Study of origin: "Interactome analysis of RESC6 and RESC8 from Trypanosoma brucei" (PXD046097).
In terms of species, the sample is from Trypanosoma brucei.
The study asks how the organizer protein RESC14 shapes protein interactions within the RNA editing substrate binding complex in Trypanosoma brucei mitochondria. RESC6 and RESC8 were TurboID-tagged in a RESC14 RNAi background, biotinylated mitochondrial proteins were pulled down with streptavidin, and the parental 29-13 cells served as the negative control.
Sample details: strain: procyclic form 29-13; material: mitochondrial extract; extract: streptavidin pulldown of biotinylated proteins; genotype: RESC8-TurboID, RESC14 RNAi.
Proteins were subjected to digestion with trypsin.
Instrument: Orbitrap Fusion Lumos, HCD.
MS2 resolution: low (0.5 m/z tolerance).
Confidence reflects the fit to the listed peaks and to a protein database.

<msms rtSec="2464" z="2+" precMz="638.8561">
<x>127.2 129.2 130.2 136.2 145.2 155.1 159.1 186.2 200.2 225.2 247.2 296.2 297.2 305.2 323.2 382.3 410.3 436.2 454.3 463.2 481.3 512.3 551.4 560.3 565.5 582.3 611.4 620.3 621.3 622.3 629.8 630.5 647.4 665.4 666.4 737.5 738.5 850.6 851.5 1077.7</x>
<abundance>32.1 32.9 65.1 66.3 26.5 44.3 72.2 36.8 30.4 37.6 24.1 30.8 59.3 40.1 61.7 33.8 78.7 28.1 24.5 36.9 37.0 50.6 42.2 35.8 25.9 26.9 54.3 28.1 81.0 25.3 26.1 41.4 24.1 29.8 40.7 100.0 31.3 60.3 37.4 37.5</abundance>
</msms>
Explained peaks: {"y4": 551.4, "y5": 666.4, "y6": 737.5, "y7": 850.6, "y9": 1077.7, "b2": 200.2, "b6": 611.4, "y1-H2O": 129.2, "b3-H2O": 296.2, "b3-NH3": 297.2, "b4-NH3": 410.3, "p-H2O++": 629.8, "y6 iso1": 738.5, "y7 iso1": 851.5}
Leading candidate: QANLIADTFRK (99%)
Calculated monoisotopic mass: 1275.6935 Da
Error: +3.2 ppm
Bond coverage: 5 of 10
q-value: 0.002
From protein: RNA-editing substrate-binding complex 8 protein HEAT repeats domain-containing protein (Tb10.6k15.0150, Q389W4)
Residues: 84-94
Neutral mass: 1275.698 Da
Cleavage: one end was not made by the enzyme
Residues whose order the peaks leave open: Q1-A2, N3-L4, T8-K11